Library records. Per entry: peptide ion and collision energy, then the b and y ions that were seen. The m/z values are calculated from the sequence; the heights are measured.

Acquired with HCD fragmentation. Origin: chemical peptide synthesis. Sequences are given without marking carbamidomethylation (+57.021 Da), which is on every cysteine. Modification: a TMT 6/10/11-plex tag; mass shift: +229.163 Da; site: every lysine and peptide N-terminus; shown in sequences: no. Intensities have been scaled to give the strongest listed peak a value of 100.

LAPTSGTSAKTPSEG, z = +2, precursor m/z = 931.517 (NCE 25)
343.25	40	b1
389.17	8	y4
414.29	100	b2
490.21	5	y5
511.34	1	b3
686.91	28	b10++
699.42	7	b5
724.88	17	y13++
737.44	98	b11++
756.45	3	b6
760.39	18	y14++
829.48	13	b13++
847.47	7	y6
857.49	5	b7
894.00	61	b14++
918.51	4	y7
1005.54	5	y8
1015.56	4	b9
1163.61	6	y10
1250.64	3	y11
1372.82	3	b10
1448.74	33	y13
1473.87	4	b11
1519.78	10	y14

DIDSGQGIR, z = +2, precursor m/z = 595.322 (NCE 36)
175.12	34	y1
288.20	3	y2
345.20	33	b1
458.28	12	b2
473.28	3	y4
530.30	5	y5
573.31	72	b3
617.34	100	y6
660.34	15	b4
717.36	21	b5
732.36	16	y7
845.45	67	y8
902.44	54	b7

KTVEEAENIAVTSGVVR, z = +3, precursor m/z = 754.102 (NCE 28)
523.32	20	b5++
558.84	20	b6++
618.36	20	y6
623.36	40	b7++
680.38	100	b8++
717.43	40	y7
736.92	100	b9++
772.44	60	b10++
788.46	80	y8

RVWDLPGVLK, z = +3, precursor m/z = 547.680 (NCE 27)
245.18	2	y2++
336.21	1	b3++
371.75	38	y5++
376.28	14	y1
393.73	100	b4++
450.27	42	b5++
489.36	22	y2
498.80	12	b6++
527.31	9	b7++
576.84	23	b8++
588.43	4	y3
633.38	7	b9++
645.45	10	y4
742.50	19	y5
786.45	5	b4
855.59	13	y6
899.53	7	b5
1053.60	1	b7

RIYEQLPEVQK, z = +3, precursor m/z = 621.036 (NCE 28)
193.64	2	b1++
250.18	1	b2++
252.67	2	y2++
302.21	4	y3++
331.71	2	b3++
376.28	42	y1
386.27	4	b1
396.23	27	b4++
415.25	87	y5++
460.26	94	b5++
471.79	7	y6++
504.33	67	y2
516.81	100	b6++
565.33	15	b7++
600.35	2	y8++
603.40	57	y3
629.85	48	b8++
662.42	2	b3
679.39	15	b9++
732.45	21	y4
743.42	6	b10++
791.46	6	b4
829.50	87	y5
919.52	20	b5
942.58	3	y6
1032.60	23	b6
1258.70	3	b8
1357.77	1	b9

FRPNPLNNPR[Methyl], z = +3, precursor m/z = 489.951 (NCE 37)
189.13	31	y1
267.17	26	b2++
286.19	31	y2
362.71	25	y6++
372.72	24	b4++
377.24	21	b1
400.23	20	y3
421.25	13	b5++
468.26	5	y8++
477.79	25	b6++
514.27	100	y4
533.34	7	b2
534.81	77	b7++
546.31	5	y9++
591.83	78	b8++
627.36	34	y5
630.39	8	b3
640.36	9	b9++
724.41	60	y6
744.44	5	b4
838.45	5	y7
935.51	27	y8
954.57	2	b6
1068.62	4	b7
1182.66	2	b8